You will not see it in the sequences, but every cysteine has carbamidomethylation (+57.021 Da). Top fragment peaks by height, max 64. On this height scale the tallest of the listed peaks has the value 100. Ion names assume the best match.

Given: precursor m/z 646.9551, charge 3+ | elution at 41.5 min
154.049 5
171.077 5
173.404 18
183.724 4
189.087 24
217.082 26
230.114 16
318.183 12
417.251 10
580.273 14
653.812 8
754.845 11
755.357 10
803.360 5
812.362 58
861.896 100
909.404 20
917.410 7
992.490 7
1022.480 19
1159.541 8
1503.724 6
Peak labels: y7 = 909.404; y8 +I = 1022.480; y9 +H = 1159.541; y9^2 = 580.273; y10^2 +F = 653.812; y11^2 +W[+15.9949] = 754.845; y12^2 +D = 812.362; y13^2 +V = 861.896; b2 +SE = 217.082; y12-H2O^2 = 803.360; y14-H2O^2 = 917.410; a2 = 189.087
Best hit: SEVDW[+15.9949]FHIDDEDFLR [highly likely, 90%]
Chemical formula: C87H119N21O30
Theoretical neutral mass: 1937.8432 Da
Error: +0.2 ppm
Intensity explained: 76%
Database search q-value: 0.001
Measured neutral mass: 1937.843 Da

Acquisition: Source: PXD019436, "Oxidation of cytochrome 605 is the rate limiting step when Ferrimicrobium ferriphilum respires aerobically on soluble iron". The material is from Ferrimicrobium acidiphilum DSM 19497. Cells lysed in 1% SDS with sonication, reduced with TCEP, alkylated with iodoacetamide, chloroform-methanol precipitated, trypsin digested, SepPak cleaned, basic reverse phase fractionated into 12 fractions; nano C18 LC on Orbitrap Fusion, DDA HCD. Conditions of this sample: strain: DSM 19497; material: cells. The digesting enzyme was trypsin. The instrument in this experiment was Orbitrap Fusion; ions were fragmented by HCD.